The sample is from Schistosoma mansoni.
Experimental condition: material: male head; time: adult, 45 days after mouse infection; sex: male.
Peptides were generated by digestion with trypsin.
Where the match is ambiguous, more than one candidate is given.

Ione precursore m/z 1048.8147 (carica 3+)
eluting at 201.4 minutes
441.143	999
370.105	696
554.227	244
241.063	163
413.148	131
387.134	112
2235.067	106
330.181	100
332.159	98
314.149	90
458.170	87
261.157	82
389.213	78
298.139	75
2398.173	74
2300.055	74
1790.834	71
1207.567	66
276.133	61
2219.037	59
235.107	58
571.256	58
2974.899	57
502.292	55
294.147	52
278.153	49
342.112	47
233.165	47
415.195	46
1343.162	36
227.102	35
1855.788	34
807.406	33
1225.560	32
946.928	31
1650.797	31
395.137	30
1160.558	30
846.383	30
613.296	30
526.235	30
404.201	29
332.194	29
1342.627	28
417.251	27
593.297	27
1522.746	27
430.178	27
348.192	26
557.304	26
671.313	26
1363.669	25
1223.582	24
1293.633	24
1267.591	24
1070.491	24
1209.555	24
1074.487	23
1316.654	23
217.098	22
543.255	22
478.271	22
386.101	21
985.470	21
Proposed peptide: C(+57.02)PEALFQPSFLGM(+15.99)ESAGVHETTFNSIMK 0.90
PTMs: carbamidomethylation on C1 and oxidation on M13
Chemical formula: C138H210N34O44S3
Precursor error: -5.7 ppm
Bonds covered: 7 of 27
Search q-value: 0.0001
Protein: Actin-2 (P53471)
Neutral mass: 3143.422 Da
Residues the ladder does not order: C1-E3, F6-Q7, P8-A16, G17-N24, S25-I26, M27-K28
Assigned peaks:
441.143	999 "?"
370.105	696 "?"
554.227	244 "?"
241.063	163 "?"
413.148	131 "?"
387.134	112 "b3"
2235.067	106 "y21-CH4SO"
330.181	100 "?"
332.159	98 "?"
314.149	90 "?"
458.170	87 "b4"
261.157	82 "?"
389.213	78 "?"
298.139	75 "?"
2398.173	74 "?"
2300.055	74 "?"
1790.834	71 "y17-CH4SO"
1207.567	66 "?"
276.133	61 "?"
2219.037	59 "?"
235.107	58 "?"
571.256	58 "b5"
2974.899	57 "?"
502.292	55 "?"
294.147	52 "?"
278.153	49 "y2"
342.112	47 "?"
233.165	47 "?"
415.195	46 "?"
1343.162	36 "?"
227.102	35 "?"
1855.788	34 "?"
807.406	33 "?"
1225.560	32 "?"
946.928	31 "?"
1650.797	31 "?"
395.137	30 "?"
1160.558	30 "?"
846.383	30 "b7"
613.296	30 "?"
526.235	30 "?"
404.201	29 "?"
332.194	29 "?"
1342.627	28 "?"
417.251	27 "?"
593.297	27 "?"
1522.746	27 "?"
430.178	27 "a4"
348.192	26 "?"
557.304	26 "?"
671.313	26 "?"
1363.669	25 "y12"
1223.582	24 "?"
1293.633	24 "?"
1267.591	24 "?"
1070.491	24 "?"
1209.555	24 "?"
1074.487	23 "?"
1316.654	23 "?"
217.098	22 "?"
543.255	22 "?"
478.271	22 "y4"
386.101	21 "?"
985.470	21 "?"